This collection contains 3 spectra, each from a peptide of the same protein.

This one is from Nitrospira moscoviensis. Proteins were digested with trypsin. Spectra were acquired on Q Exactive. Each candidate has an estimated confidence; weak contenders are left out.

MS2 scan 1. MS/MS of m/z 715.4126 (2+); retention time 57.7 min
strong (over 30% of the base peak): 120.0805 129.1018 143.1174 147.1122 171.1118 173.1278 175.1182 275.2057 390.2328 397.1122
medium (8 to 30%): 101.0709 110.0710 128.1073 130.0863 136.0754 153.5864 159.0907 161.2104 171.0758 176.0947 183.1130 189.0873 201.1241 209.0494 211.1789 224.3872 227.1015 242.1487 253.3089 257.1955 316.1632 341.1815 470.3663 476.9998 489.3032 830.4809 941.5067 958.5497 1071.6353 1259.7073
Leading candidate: AVTSLQDLLVDKK - 99%
Fragment annotation:
- immonium Q, 101.0709
- y1-H2O, 129.1018
- y1-NH3, 130.0863
- a2, 143.1174
- y1, 147.1122
- b2, 171.1118
- y2-H2O, 257.1955
- y2, 275.2057
- b4-H2O, 341.1815
- y3, 390.2328
- y4, 489.3032
- y8, 958.5497
- y9, 1071.6353
- y11, 1259.7073

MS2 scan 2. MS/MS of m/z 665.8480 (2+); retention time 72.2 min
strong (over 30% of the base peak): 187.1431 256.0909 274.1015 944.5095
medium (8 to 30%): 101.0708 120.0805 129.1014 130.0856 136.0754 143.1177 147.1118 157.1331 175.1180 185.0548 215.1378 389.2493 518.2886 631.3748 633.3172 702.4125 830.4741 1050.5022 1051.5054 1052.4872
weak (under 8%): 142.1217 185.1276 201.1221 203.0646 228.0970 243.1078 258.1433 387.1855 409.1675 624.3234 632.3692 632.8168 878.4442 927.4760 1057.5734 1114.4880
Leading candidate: DSAINQALETIR - 99%
Fragment annotation:
- immonium Q, 101.0708
- internal-AI-CO, 157.1331
- y1, 175.1180
- b2-H2O, 185.0548
- internal-AI, 185.1276
- internal-TI-CO, 187.1431
- b2, 203.0646
- internal-TI, 215.1378
- internal-NQ, 243.1078
- b3-H2O, 256.0909
- b3, 274.1015
- b4, 387.1855
- y3, 389.2493
- y4, 518.2886
- y5, 631.3748
- y6, 702.4125
- y7, 830.4741
- y8-NH3, 927.4760
- y8, 944.5095

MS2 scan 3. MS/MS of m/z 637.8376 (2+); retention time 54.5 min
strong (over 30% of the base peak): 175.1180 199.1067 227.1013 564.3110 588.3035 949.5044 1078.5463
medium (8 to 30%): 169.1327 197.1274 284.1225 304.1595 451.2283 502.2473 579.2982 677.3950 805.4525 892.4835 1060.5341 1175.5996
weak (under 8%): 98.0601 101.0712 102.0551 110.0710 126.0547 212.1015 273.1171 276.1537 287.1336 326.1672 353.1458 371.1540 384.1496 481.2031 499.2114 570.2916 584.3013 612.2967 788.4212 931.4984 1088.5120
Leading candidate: VPEGSQILFER - 99%
Fragment annotation:
- immonium Q, 101.0712
- immonium E, 102.0551
- a2, 169.1327
- y1, 175.1180
- b2, 197.1274
- internal-PE-CO, 199.1067
- internal-PE, 227.1013
- internal-GSQ, 273.1171
- internal-PEG, 284.1225
- y2-NH3, 287.1336
- y2, 304.1595
- b3, 326.1672
- internal-PEGS, 371.1540
- y3, 451.2283
- internal-PEGSQ, 499.2114
- y4, 564.3110
- y10-H2O^2, 579.2982
- y10^2, 588.3035
- internal-PEGSQI, 612.2967
- y5, 677.3950
- y6-NH3, 788.4212
- y6, 805.4525
- y7, 892.4835
- y8-H2O, 931.4984
- y8, 949.5044
- y9-H2O, 1060.5341
- y9, 1078.5463
- y10, 1175.5996

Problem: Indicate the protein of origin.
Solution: Protein translocase subunit SecD (secD, A0A0K2GGE0).

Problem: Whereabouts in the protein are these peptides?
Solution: AVTSLQDLLVDKK (75-87), DSAINQALETIR (150-161), VPEGSQILFER (240-250).

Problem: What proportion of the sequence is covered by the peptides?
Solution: Out of 547 residues, 36; that is 7%.